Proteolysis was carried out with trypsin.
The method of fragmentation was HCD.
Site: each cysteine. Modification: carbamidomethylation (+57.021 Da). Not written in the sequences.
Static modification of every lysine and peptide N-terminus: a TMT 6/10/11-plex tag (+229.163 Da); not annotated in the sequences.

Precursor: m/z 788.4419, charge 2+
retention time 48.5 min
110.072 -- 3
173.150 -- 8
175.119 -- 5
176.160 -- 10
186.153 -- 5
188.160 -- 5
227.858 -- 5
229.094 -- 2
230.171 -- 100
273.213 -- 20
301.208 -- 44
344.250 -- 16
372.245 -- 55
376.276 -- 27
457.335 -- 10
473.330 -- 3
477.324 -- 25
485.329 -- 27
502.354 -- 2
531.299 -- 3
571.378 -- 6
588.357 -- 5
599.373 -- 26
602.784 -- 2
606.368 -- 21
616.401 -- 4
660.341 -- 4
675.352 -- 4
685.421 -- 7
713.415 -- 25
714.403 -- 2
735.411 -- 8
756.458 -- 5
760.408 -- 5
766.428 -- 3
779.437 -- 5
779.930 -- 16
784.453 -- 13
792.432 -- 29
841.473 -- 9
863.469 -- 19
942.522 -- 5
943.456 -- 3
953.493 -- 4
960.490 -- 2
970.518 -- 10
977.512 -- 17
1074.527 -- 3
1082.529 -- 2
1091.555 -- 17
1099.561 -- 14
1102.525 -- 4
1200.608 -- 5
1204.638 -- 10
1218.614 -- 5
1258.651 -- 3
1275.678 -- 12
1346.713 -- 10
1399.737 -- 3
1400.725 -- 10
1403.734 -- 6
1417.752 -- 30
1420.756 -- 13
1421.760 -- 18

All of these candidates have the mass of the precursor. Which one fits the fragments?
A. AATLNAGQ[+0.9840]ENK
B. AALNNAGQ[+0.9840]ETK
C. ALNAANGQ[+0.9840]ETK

B, i.e. AALNNAGQ[+0.9840]ETK.

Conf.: 99%
Interpreted peaks: internal NN 229.09 | tag ion 230.17 | a_1 273.21 | b_1 301.21 | a_2 344.25 | b_2 372.25 | y_1 376.28 | a_3 457.34 | y_2 477.32 | b_3 485.33 | a_4 571.38 | y_3-H2O 588.36 | b_4 599.37 | y_3 606.37 | a_5 685.42 | b_5 713.42 | y_4 735.41 | a_6 756.46 | precursor-H2O^2 779.44 | precursor-NH3^2 779.93 | b_6 784.45 | y_5 792.43 | b_7 841.47 | y_6 863.47 | a_8 942.52 | b_8-NH3 953.49 | y_7-NH3 960.49 | b_8 970.52 | y_7 977.51 | y_8-NH3 1074.53 | b_9-NH3 1082.53 | y_8 1091.56 | b_9 1099.56 | b_10 1200.61 | y_9 1204.64 | y_10-NH3 1258.65 | y_10 1275.68